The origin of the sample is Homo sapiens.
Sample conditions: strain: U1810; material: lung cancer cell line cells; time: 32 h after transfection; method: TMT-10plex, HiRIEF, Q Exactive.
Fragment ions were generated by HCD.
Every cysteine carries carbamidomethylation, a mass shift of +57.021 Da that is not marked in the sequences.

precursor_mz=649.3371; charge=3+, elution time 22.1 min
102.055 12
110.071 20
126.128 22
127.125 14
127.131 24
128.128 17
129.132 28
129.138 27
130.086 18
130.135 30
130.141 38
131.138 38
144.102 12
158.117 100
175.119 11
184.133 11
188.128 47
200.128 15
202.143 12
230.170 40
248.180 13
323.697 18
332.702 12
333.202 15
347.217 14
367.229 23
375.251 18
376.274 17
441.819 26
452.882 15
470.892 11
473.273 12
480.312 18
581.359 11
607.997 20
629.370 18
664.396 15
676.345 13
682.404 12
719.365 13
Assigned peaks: {"y1": 175.119, "y6": 719.365, "Imm-E": 102.055, "Imm-H": 110.071}
Proposed peptides:
* TKHITTISDETSEQVTR [0.60]
Precursor neutral mass: 1944.989 Da